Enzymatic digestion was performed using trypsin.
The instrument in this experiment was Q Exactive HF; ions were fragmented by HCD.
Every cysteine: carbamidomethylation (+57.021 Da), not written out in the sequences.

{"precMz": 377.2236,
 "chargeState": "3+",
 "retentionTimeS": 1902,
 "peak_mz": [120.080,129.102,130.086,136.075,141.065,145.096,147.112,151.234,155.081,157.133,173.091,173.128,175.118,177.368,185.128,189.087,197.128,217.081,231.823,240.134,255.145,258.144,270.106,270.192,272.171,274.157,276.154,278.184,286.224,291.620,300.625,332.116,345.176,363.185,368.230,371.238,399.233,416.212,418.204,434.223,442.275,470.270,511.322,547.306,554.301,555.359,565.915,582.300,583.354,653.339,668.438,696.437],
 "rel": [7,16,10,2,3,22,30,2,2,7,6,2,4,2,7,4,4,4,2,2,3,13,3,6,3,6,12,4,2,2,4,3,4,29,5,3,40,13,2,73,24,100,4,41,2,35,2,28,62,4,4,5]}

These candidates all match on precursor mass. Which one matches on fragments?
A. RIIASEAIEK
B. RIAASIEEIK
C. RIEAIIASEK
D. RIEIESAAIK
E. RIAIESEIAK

Answer: C
b and y ions with a match: 3 for A, 2 for B, 11 for C, 3 for D and 5 for E.

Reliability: high
Fragment annotation: 129.102 -> y1-H2O+ | 130.086 -> y1-NH3+ | 147.112 -> y1+ | 157.133 -> AI-CO internal | 173.091 -> y3-H2O++ | 185.128 -> AI internal | 189.087 -> SE-CO internal | 217.081 -> SE internal | 258.144 -> y2-H2O+ | 270.192 -> b2+ | 274.157 -> y5++ | 276.154 -> y2+ | 345.176 -> y3-H2O+ | 363.185 -> y3+ | 371.238 -> a3+ | 399.233 -> b3+ | 416.212 -> y4-H2O+ | 434.223 -> y4+ | 442.275 -> a4+ | 470.270 -> b4+ | 547.306 -> y5+ | 555.359 -> a5+ | 583.354 -> b5+ | 668.438 -> a6+ | 696.437 -> b6+